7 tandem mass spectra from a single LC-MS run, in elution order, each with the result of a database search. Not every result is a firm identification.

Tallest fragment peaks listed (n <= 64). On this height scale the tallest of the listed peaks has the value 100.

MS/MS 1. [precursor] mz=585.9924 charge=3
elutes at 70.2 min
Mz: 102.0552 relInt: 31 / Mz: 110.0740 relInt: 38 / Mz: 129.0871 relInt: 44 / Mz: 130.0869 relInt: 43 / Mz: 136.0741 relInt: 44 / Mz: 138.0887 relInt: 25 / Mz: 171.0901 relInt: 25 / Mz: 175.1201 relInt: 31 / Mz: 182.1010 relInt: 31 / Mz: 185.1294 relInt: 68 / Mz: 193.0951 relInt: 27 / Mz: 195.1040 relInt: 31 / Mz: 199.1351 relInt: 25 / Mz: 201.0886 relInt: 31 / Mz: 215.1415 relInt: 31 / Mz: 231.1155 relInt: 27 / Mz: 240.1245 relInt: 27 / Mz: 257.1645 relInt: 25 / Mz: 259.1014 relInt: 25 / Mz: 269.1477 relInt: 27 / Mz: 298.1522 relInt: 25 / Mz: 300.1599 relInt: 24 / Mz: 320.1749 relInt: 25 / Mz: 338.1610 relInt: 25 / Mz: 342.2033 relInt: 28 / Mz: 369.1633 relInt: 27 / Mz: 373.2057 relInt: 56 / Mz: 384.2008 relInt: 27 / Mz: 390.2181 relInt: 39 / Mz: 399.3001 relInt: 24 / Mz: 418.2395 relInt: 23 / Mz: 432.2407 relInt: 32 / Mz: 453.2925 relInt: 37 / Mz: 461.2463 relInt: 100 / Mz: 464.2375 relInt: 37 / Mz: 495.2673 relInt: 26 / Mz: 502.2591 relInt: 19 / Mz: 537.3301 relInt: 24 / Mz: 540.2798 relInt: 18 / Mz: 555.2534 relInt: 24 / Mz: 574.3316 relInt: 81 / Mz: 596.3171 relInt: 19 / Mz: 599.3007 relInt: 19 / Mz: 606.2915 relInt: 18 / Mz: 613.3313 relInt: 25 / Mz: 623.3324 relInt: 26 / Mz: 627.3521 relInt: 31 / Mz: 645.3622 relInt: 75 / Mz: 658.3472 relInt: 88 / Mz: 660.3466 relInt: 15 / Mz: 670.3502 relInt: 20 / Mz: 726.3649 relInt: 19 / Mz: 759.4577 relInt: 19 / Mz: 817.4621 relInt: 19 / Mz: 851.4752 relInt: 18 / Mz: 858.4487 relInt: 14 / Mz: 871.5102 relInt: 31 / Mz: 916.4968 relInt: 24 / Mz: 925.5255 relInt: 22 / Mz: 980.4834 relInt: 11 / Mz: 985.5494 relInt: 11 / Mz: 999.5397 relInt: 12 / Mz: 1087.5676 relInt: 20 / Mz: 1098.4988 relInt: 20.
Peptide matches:
1. ILLGSQGAEELALASQR [fairly confident]
Intensity explained: 20%
Backbone bonds with an ion: 5 of 16
Measured neutral mass: 1754.955 Da
Peak labels: 102.0552 -> imm(E), 175.1201 -> y1, 461.2463 -> y4, 574.3316 -> y5, 627.3521 -> y6-H2O, 645.3622 -> y6, 851.4752 -> b9-H2O, 1087.5676 -> y10

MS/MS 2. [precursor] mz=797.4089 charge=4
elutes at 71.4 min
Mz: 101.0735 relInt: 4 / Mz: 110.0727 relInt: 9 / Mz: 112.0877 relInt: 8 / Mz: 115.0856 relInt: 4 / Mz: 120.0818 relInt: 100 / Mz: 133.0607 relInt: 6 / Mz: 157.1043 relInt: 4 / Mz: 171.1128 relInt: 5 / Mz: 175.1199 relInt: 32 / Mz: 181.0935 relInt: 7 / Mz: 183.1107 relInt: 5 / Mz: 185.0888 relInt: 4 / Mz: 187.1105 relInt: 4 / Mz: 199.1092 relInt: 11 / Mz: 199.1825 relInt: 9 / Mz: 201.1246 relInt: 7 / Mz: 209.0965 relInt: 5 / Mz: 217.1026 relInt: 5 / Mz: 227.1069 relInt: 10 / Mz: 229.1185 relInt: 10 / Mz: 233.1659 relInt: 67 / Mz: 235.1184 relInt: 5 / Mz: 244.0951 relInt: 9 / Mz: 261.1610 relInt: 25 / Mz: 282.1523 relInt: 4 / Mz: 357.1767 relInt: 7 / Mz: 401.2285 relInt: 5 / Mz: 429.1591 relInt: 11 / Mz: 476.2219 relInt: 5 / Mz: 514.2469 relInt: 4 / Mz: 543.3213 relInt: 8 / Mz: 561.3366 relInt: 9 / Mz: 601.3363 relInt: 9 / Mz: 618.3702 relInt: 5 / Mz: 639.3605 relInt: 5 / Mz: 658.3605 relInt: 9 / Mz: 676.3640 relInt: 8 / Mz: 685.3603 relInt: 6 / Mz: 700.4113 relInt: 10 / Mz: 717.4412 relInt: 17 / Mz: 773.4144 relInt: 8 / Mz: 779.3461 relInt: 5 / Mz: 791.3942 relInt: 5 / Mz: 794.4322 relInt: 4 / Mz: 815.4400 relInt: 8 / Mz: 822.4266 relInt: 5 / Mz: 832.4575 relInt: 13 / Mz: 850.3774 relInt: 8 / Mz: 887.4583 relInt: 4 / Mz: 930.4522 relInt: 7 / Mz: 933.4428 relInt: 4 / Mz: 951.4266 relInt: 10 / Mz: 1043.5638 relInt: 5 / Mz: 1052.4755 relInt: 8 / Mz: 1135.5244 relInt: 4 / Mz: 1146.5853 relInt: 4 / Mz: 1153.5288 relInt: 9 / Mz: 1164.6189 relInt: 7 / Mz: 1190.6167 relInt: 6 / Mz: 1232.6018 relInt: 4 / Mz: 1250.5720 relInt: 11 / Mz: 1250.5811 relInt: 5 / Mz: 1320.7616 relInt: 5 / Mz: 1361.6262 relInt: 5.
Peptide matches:
1. FLLDQPTTTAGRHPESDIFLDDVTVSRR [tentative]
Measured neutral mass: 3185.606 Da
Peak labels: 110.0727 -> imm(H), 112.0877 -> imm(R-NH3), 120.0818 -> imm(F), 171.1128 -> internal PT-CO, 175.1199 -> y1, 187.1105 -> internal VS, 199.1092 -> internal PT, 201.1246 -> internal VT, 229.1185 -> internal LD, 233.1659 -> a2, 235.1184 -> internal HP, 244.0951 -> internal DQ, 261.1610 -> b2, 357.1767 -> internal LDQ, 401.2285 -> y3-NH3, 618.3702 -> y5, 700.4113 -> y6-NH3, 717.4412 -> y6, 815.4400 -> b7, 1043.5638 -> y9-NH3, 1190.6167 -> y10-NH3

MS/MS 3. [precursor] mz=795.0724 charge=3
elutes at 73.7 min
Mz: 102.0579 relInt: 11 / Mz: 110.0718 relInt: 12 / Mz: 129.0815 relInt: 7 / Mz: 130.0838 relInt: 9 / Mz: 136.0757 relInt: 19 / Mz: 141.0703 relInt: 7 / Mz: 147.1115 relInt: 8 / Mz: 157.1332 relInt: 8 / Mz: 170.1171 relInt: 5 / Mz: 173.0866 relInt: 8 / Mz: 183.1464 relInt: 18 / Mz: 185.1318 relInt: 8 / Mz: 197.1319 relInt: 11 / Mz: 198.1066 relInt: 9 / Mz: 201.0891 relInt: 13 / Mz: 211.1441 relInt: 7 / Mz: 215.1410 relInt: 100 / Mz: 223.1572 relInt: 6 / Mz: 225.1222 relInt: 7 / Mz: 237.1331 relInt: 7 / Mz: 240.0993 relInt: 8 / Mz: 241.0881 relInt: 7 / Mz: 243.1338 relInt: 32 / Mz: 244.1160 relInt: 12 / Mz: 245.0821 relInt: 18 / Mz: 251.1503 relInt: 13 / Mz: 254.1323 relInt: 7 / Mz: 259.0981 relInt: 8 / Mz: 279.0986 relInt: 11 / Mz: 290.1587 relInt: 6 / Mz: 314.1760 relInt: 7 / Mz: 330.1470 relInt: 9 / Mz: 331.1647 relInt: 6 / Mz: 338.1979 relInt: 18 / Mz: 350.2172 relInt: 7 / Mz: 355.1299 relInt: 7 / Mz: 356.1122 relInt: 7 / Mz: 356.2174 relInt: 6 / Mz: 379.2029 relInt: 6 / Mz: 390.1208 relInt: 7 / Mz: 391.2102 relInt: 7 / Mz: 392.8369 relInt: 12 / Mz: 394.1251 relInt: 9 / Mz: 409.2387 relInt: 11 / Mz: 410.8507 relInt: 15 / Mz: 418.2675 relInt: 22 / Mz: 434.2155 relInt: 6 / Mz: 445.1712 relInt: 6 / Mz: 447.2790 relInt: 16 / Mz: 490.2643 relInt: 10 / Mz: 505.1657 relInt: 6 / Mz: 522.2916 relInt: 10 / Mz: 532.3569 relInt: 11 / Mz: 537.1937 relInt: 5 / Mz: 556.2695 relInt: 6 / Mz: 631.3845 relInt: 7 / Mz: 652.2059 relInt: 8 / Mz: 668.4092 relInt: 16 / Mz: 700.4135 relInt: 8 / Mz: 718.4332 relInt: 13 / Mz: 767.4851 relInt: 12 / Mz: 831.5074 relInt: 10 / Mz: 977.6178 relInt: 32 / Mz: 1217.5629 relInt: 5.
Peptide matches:
1. ELLAEQDYDEEAPIVHISALK [fairly confident]
Intensity explained: 40%
Backbone bonds with an ion: 7 of 20
Measured neutral mass: 2382.195 Da
Peak labels: 110.0718 -> imm(H), 130.0838 -> y1-NH3, 136.0757 -> imm(Y), 147.1115 -> y1, 215.1410 -> a2, 225.1222 -> b2-H2O, 243.1338 -> b2, 350.2172 -> internal IVH, 356.2174 -> b3, 394.1251 -> internal DYD, 409.2387 -> b4-H2O, 418.2675 -> y4, 668.4092 -> y6, 767.4851 -> y7, 977.6178 -> y9

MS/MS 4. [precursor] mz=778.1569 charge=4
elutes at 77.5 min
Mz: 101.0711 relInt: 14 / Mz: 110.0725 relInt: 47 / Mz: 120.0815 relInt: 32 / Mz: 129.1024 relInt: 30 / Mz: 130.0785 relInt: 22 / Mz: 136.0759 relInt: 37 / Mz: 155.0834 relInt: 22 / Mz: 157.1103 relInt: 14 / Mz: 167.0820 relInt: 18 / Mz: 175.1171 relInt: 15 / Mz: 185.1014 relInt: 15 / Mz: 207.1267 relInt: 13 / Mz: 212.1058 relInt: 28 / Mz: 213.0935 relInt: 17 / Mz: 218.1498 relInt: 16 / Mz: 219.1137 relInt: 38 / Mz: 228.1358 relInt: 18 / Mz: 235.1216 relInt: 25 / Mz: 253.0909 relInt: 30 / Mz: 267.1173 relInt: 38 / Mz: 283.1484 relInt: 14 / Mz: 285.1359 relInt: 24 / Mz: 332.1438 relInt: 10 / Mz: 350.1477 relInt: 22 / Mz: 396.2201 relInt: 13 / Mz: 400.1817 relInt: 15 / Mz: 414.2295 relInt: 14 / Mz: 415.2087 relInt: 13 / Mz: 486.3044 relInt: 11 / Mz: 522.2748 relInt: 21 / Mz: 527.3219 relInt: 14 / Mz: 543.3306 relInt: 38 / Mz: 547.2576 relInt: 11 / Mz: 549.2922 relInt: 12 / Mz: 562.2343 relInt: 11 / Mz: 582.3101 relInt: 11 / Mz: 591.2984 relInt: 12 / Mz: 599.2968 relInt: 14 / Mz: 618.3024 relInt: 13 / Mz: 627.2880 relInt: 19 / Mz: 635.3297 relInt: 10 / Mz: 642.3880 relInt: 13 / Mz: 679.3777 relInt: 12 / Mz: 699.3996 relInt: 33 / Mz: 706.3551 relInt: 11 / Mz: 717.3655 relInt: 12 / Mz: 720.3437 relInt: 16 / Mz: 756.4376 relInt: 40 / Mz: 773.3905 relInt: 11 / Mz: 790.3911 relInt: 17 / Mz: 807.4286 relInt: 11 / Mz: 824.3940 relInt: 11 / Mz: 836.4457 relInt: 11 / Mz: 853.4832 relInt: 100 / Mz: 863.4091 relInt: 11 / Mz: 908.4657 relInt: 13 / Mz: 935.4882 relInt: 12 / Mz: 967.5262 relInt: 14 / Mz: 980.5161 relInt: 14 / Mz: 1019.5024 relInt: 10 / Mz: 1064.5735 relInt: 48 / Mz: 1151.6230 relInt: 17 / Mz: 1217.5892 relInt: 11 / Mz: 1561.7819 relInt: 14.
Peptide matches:
1. DGKLLGDVHPDVWEVAGAVSPNPGGVGPLTR [fairly confident]
Intensity explained: 36%
Backbone bonds with an ion: 14 of 30
Measured neutral mass: 3108.598 Da
Peak labels: 110.0725 -> imm(H), 175.1171 -> y1, 396.2201 -> b4-H2O, 414.2295 -> b4, 486.3044 -> y4, 527.3219 -> b5, 543.3306 -> y5, 642.3880 -> y6, 699.3996 -> y7, 756.4376 -> y8, 836.4457 -> y9-NH3, 853.4832 -> y9, 935.4882 -> b9, 967.5262 -> y10, 1064.5735 -> y11, 1151.6230 -> y12, 1561.7819 -> b14

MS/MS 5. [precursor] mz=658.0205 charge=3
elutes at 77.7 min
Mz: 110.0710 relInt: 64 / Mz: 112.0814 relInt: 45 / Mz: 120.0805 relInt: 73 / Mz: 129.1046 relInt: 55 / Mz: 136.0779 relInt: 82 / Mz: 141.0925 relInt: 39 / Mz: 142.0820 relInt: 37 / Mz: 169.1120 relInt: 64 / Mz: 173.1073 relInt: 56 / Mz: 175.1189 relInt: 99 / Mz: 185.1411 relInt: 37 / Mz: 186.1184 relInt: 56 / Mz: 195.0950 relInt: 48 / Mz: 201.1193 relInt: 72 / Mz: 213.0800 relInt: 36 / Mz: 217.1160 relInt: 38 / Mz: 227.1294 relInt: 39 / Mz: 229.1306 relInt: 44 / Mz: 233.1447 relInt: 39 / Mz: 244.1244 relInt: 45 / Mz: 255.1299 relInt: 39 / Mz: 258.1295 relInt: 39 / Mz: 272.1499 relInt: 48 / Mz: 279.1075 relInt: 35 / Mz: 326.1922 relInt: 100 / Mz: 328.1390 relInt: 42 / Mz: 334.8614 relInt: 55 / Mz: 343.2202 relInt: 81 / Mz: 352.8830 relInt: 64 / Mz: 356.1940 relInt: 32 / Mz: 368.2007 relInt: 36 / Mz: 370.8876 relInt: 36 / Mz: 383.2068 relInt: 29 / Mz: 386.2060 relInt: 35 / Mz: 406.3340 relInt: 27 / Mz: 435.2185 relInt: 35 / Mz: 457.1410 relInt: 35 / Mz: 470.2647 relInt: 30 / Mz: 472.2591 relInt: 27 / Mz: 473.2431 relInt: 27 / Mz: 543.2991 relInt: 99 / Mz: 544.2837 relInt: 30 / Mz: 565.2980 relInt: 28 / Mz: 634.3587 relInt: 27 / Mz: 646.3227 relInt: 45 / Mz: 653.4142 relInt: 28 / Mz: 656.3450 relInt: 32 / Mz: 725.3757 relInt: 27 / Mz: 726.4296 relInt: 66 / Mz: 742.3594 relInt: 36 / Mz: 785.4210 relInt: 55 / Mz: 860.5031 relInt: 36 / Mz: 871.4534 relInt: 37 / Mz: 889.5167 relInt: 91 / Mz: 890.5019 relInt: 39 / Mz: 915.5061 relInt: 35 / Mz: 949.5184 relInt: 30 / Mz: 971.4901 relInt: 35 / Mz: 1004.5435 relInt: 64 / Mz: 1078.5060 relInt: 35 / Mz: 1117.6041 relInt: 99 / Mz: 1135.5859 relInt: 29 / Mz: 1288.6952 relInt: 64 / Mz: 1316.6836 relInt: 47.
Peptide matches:
1. INLLRDYIDAELAEPAR [fairly confident]
Intensity explained: 21%
Backbone bonds with an ion: 6 of 16
Measured neutral mass: 1971.040 Da
Peak labels: 136.0779 -> imm(Y), 175.1189 -> y1, 229.1306 -> y2-NH3, 272.1499 -> y5²⁺, 472.2591 -> y4, 543.2991 -> y5, 785.4210 -> y7, 871.4534 -> b7-NH3, 971.4901 -> y9, 1288.6952 -> a11, 1316.6836 -> b11

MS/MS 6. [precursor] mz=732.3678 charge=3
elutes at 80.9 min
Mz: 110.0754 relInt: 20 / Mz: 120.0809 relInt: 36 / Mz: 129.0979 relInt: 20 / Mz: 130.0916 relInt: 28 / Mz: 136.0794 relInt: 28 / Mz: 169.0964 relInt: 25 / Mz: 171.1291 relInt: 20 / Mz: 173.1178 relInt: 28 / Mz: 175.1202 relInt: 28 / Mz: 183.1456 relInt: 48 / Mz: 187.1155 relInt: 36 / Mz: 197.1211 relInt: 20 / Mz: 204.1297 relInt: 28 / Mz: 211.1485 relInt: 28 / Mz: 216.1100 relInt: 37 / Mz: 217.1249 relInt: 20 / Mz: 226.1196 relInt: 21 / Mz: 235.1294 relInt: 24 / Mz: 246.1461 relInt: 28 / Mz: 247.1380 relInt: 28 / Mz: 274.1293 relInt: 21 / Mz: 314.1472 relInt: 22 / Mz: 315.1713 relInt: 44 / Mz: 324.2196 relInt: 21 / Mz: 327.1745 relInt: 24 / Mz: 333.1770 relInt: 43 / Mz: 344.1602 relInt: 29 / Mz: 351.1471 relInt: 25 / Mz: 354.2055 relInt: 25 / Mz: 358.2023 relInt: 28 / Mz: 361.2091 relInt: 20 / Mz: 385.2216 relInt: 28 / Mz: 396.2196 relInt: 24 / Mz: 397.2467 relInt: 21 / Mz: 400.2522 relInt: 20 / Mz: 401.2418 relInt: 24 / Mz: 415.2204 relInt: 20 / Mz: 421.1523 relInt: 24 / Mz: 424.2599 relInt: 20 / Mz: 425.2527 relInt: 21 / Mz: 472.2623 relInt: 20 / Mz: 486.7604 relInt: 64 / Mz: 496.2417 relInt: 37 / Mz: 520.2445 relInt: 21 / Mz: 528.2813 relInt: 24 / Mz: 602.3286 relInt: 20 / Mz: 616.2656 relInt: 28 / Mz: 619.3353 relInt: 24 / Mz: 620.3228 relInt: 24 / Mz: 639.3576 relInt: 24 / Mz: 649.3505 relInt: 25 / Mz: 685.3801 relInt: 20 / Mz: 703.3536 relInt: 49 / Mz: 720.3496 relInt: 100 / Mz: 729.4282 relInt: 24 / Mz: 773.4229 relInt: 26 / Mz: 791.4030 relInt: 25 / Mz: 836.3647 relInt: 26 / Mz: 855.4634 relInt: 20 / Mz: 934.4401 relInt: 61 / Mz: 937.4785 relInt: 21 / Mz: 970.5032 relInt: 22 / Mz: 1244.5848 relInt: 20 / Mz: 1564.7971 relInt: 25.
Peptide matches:
1. QYAPLFAAAGATVVDNSSAWR [tentative]
Measured neutral mass: 2194.082 Da
Peak labels: 120.0809 -> imm(F), 175.1202 -> y1, 703.3536 -> b6-NH3, 720.3496 -> y6, 791.4030 -> b7, 934.4401 -> y8, 1244.5848 -> y12-H2O

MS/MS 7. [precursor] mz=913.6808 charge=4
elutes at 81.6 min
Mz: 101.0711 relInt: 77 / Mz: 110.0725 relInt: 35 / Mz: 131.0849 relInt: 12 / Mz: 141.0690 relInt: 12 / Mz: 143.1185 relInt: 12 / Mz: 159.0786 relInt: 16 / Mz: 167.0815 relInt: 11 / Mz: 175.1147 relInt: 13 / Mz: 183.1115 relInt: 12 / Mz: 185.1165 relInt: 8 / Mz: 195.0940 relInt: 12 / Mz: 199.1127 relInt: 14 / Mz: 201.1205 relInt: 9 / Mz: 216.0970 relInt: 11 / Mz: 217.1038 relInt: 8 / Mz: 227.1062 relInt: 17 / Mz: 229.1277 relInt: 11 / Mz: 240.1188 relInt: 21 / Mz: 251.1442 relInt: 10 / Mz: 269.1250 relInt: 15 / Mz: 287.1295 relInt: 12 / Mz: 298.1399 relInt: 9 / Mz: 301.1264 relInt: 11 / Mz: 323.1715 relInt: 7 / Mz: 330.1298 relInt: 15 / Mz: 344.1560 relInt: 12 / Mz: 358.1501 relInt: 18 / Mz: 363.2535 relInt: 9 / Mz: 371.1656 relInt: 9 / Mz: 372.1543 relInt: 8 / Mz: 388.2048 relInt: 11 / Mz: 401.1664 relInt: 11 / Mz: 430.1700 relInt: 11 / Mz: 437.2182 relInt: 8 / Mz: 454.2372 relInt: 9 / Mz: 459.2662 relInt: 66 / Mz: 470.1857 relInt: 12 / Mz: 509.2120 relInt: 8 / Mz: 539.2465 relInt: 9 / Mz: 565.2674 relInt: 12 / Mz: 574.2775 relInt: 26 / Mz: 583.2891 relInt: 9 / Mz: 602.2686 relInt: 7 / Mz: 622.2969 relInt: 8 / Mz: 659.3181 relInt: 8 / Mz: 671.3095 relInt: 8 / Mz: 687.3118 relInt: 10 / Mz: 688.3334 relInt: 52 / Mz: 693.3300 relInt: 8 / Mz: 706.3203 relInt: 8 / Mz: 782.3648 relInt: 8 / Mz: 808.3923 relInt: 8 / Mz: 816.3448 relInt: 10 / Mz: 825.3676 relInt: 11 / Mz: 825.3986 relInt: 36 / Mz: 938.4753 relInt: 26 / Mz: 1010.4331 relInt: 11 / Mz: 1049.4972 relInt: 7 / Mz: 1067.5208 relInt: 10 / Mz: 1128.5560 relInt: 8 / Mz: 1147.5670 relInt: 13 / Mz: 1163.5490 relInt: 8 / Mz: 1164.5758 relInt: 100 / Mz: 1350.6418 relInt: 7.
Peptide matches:
1. ASQVSAVDDILSEYHGLEQQMADPELHNDAAAAR [fairly confident]
Intensity explained: 59%
Backbone bonds with an ion: 10 of 33
Measured neutral mass: 3650.694 Da
Peak labels: 101.0711 -> imm(Q), 110.0725 -> imm(H), 159.0786 -> b2, 216.0970 -> internal SQ, 229.1277 -> y2-NH3, 269.1250 -> b3-H2O, 287.1295 -> b3, 330.1298 -> internal VDD, 358.1501 -> internal YHG, 401.1664 -> internal AVDD, 430.1700 -> internal EYH, 459.2662 -> y5, 574.2775 -> y11-NH3²⁺, 671.3095 -> y7-NH3, 688.3334 -> y7, 808.3923 -> b15²⁺, 825.3986 -> y8, 938.4753 -> y9, 1049.4972 -> y10-H2O, 1067.5208 -> y10, 1147.5670 -> y11-NH3, 1164.5758 -> y11, 1350.6418 -> y13

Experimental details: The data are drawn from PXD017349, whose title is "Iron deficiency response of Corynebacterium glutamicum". The sample under study is from Corynebacterium glutamicum ATCC 13032. Sample details: strain: ATCC 13032; genotype: wild type; material: cells; medium: glucose minimal medium; time: late exponential phase; treatment: regular iron; dose: 36 µM iron. Protease used: trypsin. The data come from TripleTOF 6600.